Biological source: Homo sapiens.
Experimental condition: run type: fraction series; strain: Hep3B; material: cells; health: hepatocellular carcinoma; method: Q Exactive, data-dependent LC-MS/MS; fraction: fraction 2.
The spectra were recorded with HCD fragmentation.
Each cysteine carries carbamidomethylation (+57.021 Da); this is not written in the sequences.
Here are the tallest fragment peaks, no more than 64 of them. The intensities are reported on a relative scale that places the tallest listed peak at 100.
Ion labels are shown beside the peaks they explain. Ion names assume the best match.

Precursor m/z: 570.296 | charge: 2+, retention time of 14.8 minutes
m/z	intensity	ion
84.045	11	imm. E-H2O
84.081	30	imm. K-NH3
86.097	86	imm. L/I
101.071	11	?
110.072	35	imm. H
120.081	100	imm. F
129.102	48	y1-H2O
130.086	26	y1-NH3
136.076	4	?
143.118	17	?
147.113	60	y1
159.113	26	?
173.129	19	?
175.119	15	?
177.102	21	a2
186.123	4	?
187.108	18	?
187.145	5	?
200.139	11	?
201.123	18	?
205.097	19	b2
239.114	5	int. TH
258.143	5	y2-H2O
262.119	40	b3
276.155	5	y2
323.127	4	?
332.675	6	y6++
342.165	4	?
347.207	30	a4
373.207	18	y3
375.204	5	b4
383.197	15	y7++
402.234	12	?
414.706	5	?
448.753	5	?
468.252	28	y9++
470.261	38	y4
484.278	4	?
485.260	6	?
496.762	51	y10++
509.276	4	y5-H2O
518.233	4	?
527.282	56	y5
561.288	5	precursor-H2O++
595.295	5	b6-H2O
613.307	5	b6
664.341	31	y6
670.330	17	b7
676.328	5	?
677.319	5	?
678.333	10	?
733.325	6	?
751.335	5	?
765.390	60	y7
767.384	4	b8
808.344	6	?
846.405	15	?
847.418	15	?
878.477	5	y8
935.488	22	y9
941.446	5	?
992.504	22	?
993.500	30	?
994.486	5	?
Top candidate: FGGITHGPPEK (confidence 99%)
Calculated monoisotopic mass: 1138.5771 Da; Species: Homo sapiens